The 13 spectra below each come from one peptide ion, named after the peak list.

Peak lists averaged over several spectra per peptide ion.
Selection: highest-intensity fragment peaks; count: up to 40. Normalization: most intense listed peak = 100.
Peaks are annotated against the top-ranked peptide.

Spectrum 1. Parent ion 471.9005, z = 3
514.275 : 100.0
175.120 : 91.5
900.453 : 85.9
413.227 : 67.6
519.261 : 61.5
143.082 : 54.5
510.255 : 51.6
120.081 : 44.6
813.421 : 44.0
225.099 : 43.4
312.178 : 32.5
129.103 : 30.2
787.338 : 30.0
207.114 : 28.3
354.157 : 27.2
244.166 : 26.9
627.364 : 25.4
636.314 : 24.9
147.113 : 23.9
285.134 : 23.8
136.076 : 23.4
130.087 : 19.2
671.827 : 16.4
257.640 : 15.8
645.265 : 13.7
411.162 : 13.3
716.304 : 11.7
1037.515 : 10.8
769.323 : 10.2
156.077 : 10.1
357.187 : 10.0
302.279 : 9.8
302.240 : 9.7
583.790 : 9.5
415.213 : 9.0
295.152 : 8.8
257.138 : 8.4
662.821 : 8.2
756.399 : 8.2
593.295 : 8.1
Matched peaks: 120.081 [imm(F)], 143.082 [b2], 175.120 [y1], 207.114 [y3^2], 225.099 [internal-HS], 257.138 [internal-FH-CO], 257.640 [y4^2], 285.134 [internal-FH], 295.152 [y2-NH3], 312.178 [y2], 411.162 [internal-HSGE], 413.227 [y3], 510.255 [y9-H2O^2], 514.275 [y4], 519.261 [y9^2], 583.790 [y10-H2O^2], 627.364 [y5], 636.314 [y11^2], 662.821 [y12-H2O^2], 671.827 [y12^2], 756.399 [y6], 769.323 [b8-H2O], 787.338 [b8], 813.421 [y7], 1037.515 [y9]
Best hit: AASFHSGEITTHR - 0.99
PTMs: none; Theoretical neutral mass: 1412.6797 Da; Intensity explained: 72%; Cleavages seen: 10 of 12; Protein: L-threonine dehydratase catabolic TdcB (tdcB, P0AGF6); Position in protein: 217-229; Order taken from the database: S3-F4, H5-S6

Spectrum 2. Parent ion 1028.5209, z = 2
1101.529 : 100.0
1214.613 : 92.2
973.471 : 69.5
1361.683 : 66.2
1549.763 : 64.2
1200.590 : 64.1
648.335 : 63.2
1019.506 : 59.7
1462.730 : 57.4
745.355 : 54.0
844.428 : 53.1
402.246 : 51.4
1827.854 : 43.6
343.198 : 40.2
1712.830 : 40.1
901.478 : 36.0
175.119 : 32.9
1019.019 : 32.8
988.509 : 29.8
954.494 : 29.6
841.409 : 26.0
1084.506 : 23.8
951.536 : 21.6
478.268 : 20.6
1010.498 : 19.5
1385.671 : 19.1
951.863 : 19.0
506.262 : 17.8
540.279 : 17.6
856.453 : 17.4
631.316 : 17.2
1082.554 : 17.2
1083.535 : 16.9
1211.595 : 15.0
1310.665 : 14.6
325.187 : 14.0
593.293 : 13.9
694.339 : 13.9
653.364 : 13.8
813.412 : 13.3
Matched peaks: 325.187 [internal-GVPA], 343.198 [internal-GALT], 540.279 [b7-H2O], 648.335 [y6], 653.364 [b8-H2O], 856.453 [b10], 901.478 [y9], 988.509 [y10], 1200.590 [y12], 1385.671 [y14]
Best hit: AGSGALTLGQPN(deam)SPGVPADFAK - 0.90
PTMs: deamidation on N12; Theoretical neutral mass: 2055.0273 Da; Intensity explained: 22%; Cleavages seen: 5 of 21; Protein: Glutamate-1-semialdehyde 2,1-aminomutase (hemL, P23893); Position in protein: 153-174; Order taken from the database: A1-L8, G9-Q10, P11-N12, P14-V16, P17-K22

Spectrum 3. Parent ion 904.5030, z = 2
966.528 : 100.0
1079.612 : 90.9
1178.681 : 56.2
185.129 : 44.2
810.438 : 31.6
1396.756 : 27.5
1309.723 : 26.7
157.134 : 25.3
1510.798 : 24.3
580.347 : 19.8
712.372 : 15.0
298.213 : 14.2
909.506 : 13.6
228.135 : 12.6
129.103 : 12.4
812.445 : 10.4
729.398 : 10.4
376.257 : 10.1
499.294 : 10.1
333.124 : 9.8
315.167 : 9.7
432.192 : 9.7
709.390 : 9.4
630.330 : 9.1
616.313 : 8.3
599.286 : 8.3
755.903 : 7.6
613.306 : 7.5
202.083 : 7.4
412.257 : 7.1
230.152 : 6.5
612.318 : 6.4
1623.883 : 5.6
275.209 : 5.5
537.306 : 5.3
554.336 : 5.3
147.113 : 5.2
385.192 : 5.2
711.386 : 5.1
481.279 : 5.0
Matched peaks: 129.103 [y1-H2O], 147.113 [y1], 157.134 [a2], 185.129 [b2], 202.083 [internal-NS], 228.135 [internal-LN], 230.152 [internal-TK], 275.209 [y2], 298.213 [b3], 315.167 [internal-LNS], 333.124 [internal-NSM], 376.257 [y3], 412.257 [b4], 432.192 [internal-NSMV], 481.279 [b5-H2O], 499.294 [b5], 580.347 [y5], 612.318 [b6-H2O], 613.306 [b6-NH3], 630.330 [b6], 709.390 [y6], 711.386 [b7-H2O], 712.372 [b7-NH3], 729.398 [b7], 755.903 [y14^2], 810.438 [y7], 812.445 [y15^2], 909.506 [y8], 966.528 [y9], 1079.612 [y10], 1178.681 [y11], 1309.723 [y12], 1396.756 [y13], 1510.798 [y14], 1623.883 [y15]
Best hit: ALLNSMVIGVTEGFTKK - 0.99
PTMs: none; Theoretical neutral mass: 1806.9914 Da; Intensity explained: 95%; Cleavages seen: 14 of 16; Protein: Large ribosomal subunit protein uL6 (rplF, P0AG55); Position in protein: 70-86; Order taken from the database: A1-L2, G13-F14

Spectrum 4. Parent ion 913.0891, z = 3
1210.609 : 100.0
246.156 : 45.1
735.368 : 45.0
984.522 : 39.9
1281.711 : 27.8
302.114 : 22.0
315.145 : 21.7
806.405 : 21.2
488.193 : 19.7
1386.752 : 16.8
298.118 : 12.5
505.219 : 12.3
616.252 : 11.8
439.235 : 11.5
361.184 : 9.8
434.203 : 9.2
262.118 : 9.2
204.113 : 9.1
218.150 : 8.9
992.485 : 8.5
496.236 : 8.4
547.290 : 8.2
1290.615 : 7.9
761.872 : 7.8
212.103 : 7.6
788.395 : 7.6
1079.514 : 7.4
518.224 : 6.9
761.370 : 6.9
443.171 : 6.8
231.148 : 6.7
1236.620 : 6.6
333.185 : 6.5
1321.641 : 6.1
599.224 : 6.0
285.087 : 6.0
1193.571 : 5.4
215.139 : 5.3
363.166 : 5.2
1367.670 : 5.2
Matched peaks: 218.150 [y2], 363.166 [internal-TFN], 496.236 [y4], 518.224 [internal-PAAYD], 735.368 [y7], 788.395 [y8-H2O], 806.405 [y8], 992.485 [y9], 1079.514 [y10], 1193.571 [y11], 1290.615 [y12]
Best hit: AIPSDEHTFTFNSPNSWAPAAYDAK - 0.90
PTMs: none; Theoretical neutral mass: 2736.2456 Da; Intensity explained: 22%; Cleavages seen: 8 of 24; Protein: Quinoprotein glucose dehydrogenase (gcd, P15877); Position in protein: 388-412; Order taken from the database: A1-S13, P19-A21, Y22-D23, A24-K25

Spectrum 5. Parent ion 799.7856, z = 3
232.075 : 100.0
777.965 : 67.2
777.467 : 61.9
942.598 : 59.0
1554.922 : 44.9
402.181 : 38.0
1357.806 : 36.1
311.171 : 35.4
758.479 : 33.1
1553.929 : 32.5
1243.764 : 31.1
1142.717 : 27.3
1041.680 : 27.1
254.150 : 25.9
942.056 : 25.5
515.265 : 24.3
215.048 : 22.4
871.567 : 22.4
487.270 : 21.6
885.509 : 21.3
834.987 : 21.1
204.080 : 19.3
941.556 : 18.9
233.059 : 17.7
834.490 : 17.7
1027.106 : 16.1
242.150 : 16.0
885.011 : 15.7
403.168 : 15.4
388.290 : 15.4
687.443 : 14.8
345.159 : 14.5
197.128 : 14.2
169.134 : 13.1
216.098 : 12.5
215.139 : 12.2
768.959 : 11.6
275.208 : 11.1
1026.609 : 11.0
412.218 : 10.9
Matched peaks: 169.134 [internal-PV-CO], 197.128 [internal-PV], 204.080 [a2], 215.139 [internal-IT], 216.098 [internal-NT], 232.075 [b2], 275.208 [y2], 311.171 [internal-PVN], 345.159 [b3], 388.290 [y3], 402.181 [b4], 412.218 [internal-PVNT], 487.270 [a5], 515.265 [b5], 687.443 [y6], 758.479 [y7], 768.959 [y15-NH3^2], 777.467 [y15^2], 777.965 [y15^2 M+1], 834.987 [y16^2], 871.567 [y8], 885.509 [y17^2], 942.056 [y18^2], 942.598 [y9], 1027.106 [y20^2], 1041.680 [y10], 1142.717 [y11], 1243.764 [y12], 1357.806 [y13], 1553.929 [y15], 1554.922 [y15 M+1]
Best hit: AC(cam)IGIITN(deam)PVNTTVAIAAEVLKK - 0.95; or AC(cam)IGIITNPVN(deam)TTVAIAAEVLKK - 0.05
Too few site-determining ions to place the modification firmly.
PTMs: carbamidomethylation on C2 and deamidation on N8; Theoretical neutral mass: 2396.3349 Da; Intensity explained: 85%; Cleavages seen: 17 of 22; Protein: Malate dehydrogenase (mdh, P61889); Position in protein: 112-134; Order taken from the database: A1-C2, P9-V10, A18-V20

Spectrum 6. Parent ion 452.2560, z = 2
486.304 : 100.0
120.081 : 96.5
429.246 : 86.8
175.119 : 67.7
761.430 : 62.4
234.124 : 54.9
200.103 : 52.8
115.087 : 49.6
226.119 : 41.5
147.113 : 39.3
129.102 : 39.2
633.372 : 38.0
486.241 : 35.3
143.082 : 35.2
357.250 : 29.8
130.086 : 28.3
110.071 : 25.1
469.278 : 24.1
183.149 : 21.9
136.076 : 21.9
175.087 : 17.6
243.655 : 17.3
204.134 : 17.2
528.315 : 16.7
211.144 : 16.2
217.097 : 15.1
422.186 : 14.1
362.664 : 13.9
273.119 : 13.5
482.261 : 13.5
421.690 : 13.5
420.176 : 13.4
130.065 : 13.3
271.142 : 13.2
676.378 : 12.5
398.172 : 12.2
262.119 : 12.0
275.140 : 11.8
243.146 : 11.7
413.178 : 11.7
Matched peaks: 115.087 [a2], 120.081 [imm(F)], 143.082 [b2], 175.119 [y1], 183.149 [internal-PL-CO], 200.103 [b3], 211.144 [internal-PL], 243.146 [a4], 243.655 [y4^2], 271.142 [b4], 429.246 [internal-AFPL], 469.278 [y4-NH3], 486.304 [y4], 633.372 [y5], 761.430 [y7]
Best hit: AAGAFPLTR - 0.99
PTMs: none; Theoretical neutral mass: 902.4974 Da; Intensity explained: 56%; Cleavages seen: 5 of 8; Protein: 3-demethoxyubiquinol 3-hydroxylase (ubiF, P75728); Position in protein: 264-272; Order taken from the database: P6-T8

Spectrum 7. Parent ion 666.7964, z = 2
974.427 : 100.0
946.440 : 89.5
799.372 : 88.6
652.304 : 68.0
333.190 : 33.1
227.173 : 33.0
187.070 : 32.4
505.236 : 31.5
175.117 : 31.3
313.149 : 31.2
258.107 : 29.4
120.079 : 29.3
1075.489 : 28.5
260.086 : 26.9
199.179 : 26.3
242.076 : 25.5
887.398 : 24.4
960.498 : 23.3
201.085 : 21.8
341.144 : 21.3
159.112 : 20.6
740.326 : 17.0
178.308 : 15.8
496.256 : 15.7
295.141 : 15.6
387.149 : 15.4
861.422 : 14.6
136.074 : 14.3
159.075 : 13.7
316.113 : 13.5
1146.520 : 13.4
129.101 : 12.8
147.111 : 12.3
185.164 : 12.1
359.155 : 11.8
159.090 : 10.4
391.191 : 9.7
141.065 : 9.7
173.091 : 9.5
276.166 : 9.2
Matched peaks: 120.079 [imm(F)], 159.075 [a2], 173.091 [internal-AE-CO], 175.117 [y1], 187.070 [b2], 201.085 [internal-AE], 258.107 [b3], 295.141 [internal-FF], 316.113 [internal-DAE], 359.155 [a4], 387.149 [b4], 391.191 [y3], 505.236 [y4], 652.304 [y5], 799.372 [y6], 946.440 [y7], 1075.489 [y8], 1146.520 [y9]
Best hit: ADAEFFFNTDR - 0.99
PTMs: none; Theoretical neutral mass: 1331.5782 Da; Intensity explained: 52%; Cleavages seen: 8 of 10; Protein: Glycine--tRNA ligase beta subunit (glyS, P00961); Position in protein: 328-338; Order taken from the database: A1-D2, T9-D10

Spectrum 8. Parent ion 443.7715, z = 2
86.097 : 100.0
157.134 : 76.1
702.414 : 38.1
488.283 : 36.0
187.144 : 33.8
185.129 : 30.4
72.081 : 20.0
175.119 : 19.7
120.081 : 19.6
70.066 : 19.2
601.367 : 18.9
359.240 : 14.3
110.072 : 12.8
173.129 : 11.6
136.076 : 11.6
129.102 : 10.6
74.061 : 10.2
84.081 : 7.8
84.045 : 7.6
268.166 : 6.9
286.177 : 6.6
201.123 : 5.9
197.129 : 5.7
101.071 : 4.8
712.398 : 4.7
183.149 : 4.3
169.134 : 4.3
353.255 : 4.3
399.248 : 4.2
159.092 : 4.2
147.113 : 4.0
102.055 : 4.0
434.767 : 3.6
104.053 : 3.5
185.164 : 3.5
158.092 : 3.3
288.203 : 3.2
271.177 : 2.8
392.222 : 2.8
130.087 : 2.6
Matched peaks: 74.061 [imm(T)], 84.045 [imm(E-H2O)], 86.097 [imm(L/I)], 102.055 [imm(E)], 157.134 [a2], 158.092 [y1-NH3], 175.119 [y1], 185.129 [b2], 268.166 [b3-H2O], 271.177 [y2-NH3], 286.177 [b3], 288.203 [y2], 359.240 [y3], 434.767 [prec-H2O^2], 488.283 [y4], 601.367 [y5], 702.414 [y6]
Best hit: ALTLEALR - 0.99
PTMs: none; Theoretical neutral mass: 885.5284 Da; Intensity explained: 65%; Cleavages seen: 6 of 7; Protein: Probable HTH-type transcriptional regulator YhaJ (yhaJ, P67660); Position in protein: 6-13; Order taken from the database: A1-L2

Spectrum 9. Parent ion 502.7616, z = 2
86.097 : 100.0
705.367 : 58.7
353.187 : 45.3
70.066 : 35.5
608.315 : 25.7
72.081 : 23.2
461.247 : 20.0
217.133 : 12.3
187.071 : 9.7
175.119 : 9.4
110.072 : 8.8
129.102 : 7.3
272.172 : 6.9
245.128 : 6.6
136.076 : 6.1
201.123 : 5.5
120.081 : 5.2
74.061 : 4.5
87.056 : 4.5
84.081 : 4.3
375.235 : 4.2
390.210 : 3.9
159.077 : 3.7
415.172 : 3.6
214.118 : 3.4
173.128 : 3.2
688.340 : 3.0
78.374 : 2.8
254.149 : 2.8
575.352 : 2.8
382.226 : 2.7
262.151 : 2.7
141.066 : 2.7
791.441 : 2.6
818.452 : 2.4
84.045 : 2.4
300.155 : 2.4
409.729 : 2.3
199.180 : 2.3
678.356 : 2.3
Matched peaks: 70.066 [imm(P)], 84.045 [imm(Q-NH3)], 86.097 [imm(L/I)], 120.081 [imm(F)], 159.077 [a2], 175.119 [y1], 187.071 [b2], 217.133 [internal-PF-CO], 245.128 [internal-PF], 262.151 [y2], 300.155 [b3], 353.187 [y6^2], 390.210 [y3], 409.729 [y7^2], 461.247 [y4], 608.315 [y5], 688.340 [y6-NH3], 705.367 [y6], 818.452 [y7]
Best hit: ADLPFAQSR - 0.99
PTMs: none; Theoretical neutral mass: 1003.5087 Da; Intensity explained: 77%; Cleavages seen: 7 of 8; Protein: Thiol peroxidase (tpx, P0A862); Position in protein: 85-93; Order taken from the database: A1-D2

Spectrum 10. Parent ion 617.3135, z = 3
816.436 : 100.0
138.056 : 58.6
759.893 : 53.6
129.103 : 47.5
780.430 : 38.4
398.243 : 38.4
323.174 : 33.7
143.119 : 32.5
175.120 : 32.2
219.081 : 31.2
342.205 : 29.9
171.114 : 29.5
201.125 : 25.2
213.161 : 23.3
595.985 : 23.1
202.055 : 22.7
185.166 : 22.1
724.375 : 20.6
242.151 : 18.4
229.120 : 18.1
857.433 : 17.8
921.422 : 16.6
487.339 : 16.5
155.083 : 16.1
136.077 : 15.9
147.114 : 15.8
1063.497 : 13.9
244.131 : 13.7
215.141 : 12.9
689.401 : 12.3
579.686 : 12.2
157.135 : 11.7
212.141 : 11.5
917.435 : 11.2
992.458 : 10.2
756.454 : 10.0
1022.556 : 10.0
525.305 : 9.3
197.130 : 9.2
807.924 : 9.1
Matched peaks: 155.083 [b2-CH4SO], 175.120 [y1], 219.081 [b2], 487.339 [y4], 595.985 [prec-CH4SO^3], 689.401 [y6], 724.375 [y12^2], 759.893 [y13^2], 807.924 [y14-NH3^2], 816.436 [y14^2]
Best hit: AM(ox)LANMRDELSDALKR - 0.90
PTMs: oxidation on M2; Theoretical neutral mass: 1848.9186 Da; Intensity explained: 33%; Cleavages seen: 6 of 15; Protein: Nus factor SuhB (suhB, P0ADG4); Position in protein: 252-267; Order taken from the database: A1-M2, N5-L10, S11-D12, A13-K15

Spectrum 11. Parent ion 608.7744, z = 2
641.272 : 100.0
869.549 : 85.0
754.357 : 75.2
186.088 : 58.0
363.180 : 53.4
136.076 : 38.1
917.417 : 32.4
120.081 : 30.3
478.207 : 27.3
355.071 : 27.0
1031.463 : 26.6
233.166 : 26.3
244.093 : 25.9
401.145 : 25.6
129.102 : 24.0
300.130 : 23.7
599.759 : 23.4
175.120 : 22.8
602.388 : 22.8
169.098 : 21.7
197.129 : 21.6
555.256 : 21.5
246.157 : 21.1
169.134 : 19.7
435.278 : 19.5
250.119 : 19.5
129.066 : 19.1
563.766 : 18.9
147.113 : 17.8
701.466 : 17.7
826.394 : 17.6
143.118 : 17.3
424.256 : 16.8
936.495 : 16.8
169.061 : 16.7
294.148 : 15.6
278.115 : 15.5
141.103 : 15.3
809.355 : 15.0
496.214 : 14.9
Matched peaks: 136.076 [imm(Y)], 169.061 [b2-NH3], 175.120 [y1], 186.088 [b2], 250.119 [internal-NY-CO], 278.115 [internal-NY], 300.130 [b3], 363.180 [y3], 478.207 [y4], 641.272 [y5], 754.357 [y6], 917.417 [y7], 1031.463 [y8]
Best hit: ANNYIYDMGR - 0.99
PTMs: none; Theoretical neutral mass: 1215.5343 Da; Intensity explained: 45%; Cleavages seen: 7 of 9; Protein: Nucleoside-specific channel-forming protein Tsx (tsx, P0A927); Position in protein: 127-136; Order taken from the database: A1-N2, M8-G9

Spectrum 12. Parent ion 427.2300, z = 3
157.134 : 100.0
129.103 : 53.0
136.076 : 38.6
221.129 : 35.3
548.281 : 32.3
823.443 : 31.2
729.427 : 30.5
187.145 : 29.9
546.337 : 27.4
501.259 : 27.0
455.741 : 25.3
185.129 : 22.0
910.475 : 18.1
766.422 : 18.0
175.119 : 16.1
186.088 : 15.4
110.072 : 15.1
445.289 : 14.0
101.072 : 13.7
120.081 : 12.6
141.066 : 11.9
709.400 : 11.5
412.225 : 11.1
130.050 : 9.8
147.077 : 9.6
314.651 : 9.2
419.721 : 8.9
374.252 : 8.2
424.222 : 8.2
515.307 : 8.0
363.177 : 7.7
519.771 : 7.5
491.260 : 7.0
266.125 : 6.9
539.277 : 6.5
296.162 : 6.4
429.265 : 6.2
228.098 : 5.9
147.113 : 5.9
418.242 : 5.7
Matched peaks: 129.103 [y1-H2O], 136.076 [imm(Y)], 147.113 [y1], 157.134 [a2], 185.129 [b2], 186.088 [internal-GGA], 374.252 [y3], 412.225 [y8^2], 445.289 [y4], 455.741 [y9^2], 491.260 [y10^2], 519.771 [y11^2], 539.277 [y12-H2O^2], 546.337 [y5], 548.281 [y12^2], 709.400 [y6], 766.422 [y7], 823.443 [y8], 910.475 [y9]
Best hit: ALGGASGGYTAARK - 0.99
PTMs: none; Theoretical neutral mass: 1278.6680 Da; Intensity explained: 61%; Cleavages seen: 11 of 13; Protein: 2-amino-3-ketobutyrate coenzyme A ligase (kbl, P0AB77); Position in protein: 245-258; Order taken from the database: A1-L2, A12-R13

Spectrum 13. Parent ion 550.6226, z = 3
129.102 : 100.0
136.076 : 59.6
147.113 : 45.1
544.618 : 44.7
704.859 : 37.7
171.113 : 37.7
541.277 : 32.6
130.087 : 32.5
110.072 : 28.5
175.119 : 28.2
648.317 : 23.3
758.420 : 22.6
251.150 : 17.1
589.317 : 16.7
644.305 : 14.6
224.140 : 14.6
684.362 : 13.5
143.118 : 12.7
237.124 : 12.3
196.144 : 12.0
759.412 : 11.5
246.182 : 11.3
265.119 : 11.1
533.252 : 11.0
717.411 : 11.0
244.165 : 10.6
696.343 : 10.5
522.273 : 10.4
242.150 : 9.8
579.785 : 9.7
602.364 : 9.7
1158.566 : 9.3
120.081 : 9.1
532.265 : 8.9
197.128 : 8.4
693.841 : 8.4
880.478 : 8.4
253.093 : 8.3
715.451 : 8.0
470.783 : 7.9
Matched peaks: 110.072 [imm(H)], 129.102 [y1-H2O], 130.087 [y1-NH3], 136.076 [imm(Y)], 147.113 [y1], 224.140 [b2-H2O], 242.150 [b2], 246.182 [y2], 251.150 [internal-LH], 253.093 [internal-HD], 522.273 [y8^2], 544.618 [prec-H2O^3], 579.785 [y9^2], 589.317 [y5], 644.305 [b10-H2O^2], 648.317 [y10^2], 693.841 [b11-H2O^2], 696.343 [y11-NH3^2], 704.859 [y11^2], 717.411 [y6], 880.478 [y7], 1158.566 [y9]
Best hit: (ac)-AKLHDYYKDEVVK - 0.90; or AK(ac)LHDYYKDEVVK - 0.05
Too few site-determining ions to place the modification firmly.
PTMs: acetylation on the N-terminus; Theoretical neutral mass: 1648.8461 Da; Intensity explained: 66%; Cleavages seen: 9 of 12; Protein: Large ribosomal subunit protein uL5 (rplE, P62399); Position in protein: 2-14; Order taken from the database: A1-K2, D9-V11

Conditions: Derived from Escherichia coli. The fragments were produced by HCD.